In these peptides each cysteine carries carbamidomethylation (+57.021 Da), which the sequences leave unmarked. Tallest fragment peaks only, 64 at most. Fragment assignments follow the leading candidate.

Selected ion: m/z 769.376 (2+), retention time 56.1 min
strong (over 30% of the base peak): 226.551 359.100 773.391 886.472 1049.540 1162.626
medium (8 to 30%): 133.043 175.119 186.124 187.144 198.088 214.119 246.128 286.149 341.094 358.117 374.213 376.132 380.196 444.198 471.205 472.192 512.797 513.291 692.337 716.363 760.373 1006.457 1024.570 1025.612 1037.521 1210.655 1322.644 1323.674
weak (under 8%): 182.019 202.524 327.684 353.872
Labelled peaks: 175.12 (y1) | 374.21 (y3) | 716.36 (y6) | 773.39 (y7) | 886.47 (y8) | 1049.54 (y9) | 1162.63 (y10) | 1322.64 (y11) | 376.13 (b3) | 286.15 (y2-NH3) | 198.09 (b2-H2O) | 358.12 (b3-H2O) | 359.10 (b3-NH3) | 471.21 (b4-H2O) | 472.19 (b4-NH3) | 760.37 (prec-H2O^2) | 133.04 (imm C(cam))
Candidate: QSCLYLGNLDAQR, probability 99%
Modified residues: only the fixed ones; Elemental formula: C64H104N20O22S; Backbone bonds with an ion: 8 of 12; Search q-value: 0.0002; Measured neutral mass: 1536.737 Da

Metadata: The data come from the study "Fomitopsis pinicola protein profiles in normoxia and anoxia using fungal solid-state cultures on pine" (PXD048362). This one is from Fomitopsis pinicola. Peptides were produced with trypsin as the protease. Mass spectrometer: Orbitrap Exploris 480.